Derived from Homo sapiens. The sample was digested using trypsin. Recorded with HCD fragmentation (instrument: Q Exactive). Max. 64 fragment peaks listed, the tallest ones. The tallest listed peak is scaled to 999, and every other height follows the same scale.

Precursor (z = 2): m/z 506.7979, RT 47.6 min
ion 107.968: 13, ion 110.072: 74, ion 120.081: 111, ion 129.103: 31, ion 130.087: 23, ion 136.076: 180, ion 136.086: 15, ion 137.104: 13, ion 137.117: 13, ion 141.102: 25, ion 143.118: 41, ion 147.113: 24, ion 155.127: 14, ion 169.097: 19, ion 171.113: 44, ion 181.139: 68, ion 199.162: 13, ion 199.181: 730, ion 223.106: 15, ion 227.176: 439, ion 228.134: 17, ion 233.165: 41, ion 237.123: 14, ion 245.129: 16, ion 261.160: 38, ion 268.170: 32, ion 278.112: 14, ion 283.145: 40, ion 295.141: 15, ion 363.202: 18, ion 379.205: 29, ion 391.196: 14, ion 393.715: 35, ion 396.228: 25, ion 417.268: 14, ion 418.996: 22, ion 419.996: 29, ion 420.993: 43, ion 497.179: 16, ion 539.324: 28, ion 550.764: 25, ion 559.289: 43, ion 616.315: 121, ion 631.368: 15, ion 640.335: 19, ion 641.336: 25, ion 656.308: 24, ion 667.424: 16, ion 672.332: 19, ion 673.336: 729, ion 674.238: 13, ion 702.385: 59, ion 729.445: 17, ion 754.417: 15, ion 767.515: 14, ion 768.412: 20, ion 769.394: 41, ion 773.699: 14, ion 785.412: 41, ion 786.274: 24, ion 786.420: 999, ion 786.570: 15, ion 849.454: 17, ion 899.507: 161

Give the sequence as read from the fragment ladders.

Precursor at m/z 506.7979 and 2+, hence neutral mass 1011.581 Da.

From a start of water plus a proton (19.018), the y ions read from the C-terminal end:
y1 181.139: +162.121 = R(+6.02)
y2 268.170: +87.031 = S
y3 396.228: +128.058 = Q
y4 559.289: +163.061 = Y
y5 616.315: +57.026 = G
y6 673.336: +57.021 = G
y7 786.420: +113.084 = L/I
y8 899.507: +113.087 = L/I
End of the y ladder to MH+: 113.08 = L/I

The matched peptide reads ILLGGYQSR[Label:13C(6)] and has a calculated mass of 1011.581 Da. Telling L from I takes more than these masses.

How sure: confident, 99%
Marked peaks:
786.420: y7
199.181: a2
673.336: y6
227.176: b2
136.076: immonium Y
899.507: y8
616.315: y5
181.139: y1
171.113: int. LG
559.289: y4
769.394: y7-NH3
143.118: int. LG-CO
393.715: y7²⁺
268.170: y2
379.205: y3-NH3
396.228: y3
656.308: y6-NH3
768.412: y7-H2O
228.134: int. LGG
391.196: int. LGGY
278.112: int. GGY